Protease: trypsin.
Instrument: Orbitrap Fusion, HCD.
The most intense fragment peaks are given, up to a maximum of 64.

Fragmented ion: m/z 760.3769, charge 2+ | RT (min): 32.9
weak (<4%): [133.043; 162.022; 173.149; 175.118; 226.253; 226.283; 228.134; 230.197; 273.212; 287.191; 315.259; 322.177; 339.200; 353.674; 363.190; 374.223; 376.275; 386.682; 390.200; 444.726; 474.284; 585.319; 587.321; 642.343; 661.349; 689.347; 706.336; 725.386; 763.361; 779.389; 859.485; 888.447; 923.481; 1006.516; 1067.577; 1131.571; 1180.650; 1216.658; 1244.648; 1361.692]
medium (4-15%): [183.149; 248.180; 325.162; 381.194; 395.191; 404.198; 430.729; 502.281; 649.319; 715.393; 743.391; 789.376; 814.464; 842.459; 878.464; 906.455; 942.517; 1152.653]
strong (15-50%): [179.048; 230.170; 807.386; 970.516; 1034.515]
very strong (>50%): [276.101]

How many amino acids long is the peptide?
Length: 12 residues.

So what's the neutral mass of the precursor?
1518.739 Da, where the mass equals 2 times (m/z − 1.00728).

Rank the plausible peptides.
[+229.1629]-GSQM[+15.9949]GTVQPIPC[+57.0215]
Confidence: 99%
Competing matches: nothing close

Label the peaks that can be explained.
mz,ion
133.04,imm. C(cam)
179.05,y1
228.13,int. VQ
230.17,cleaved tag
276.10,y2
287.19,b1
339.20,int. QPI
374.22,b2
474.28,a3
502.28,b3
585.32,b4-CH4SO
642.34,b5-CH4SO
649.32,b4
706.34,b5
743.39,b6-CH4SO
779.39,a6
789.38,b6-H2O
807.39,b6
842.46,b7-CH4SO
878.46,a7
888.45,b7-H2O
906.46,b7
970.52,b8-CH4SO
1006.52,a8
1034.52,b8
1131.57,b9
1180.65,b10-CH4SO
1216.66,a10
1244.65,b10

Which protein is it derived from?
Constitutive coactivator of PPAR-gamma-like protein 1 (FAM120A, Q9NZB2), residues 520 to 531.

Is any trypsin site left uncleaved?
No.

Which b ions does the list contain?
b1, b2, b3, b4, b5, b6, b7, b8, b9 and b10.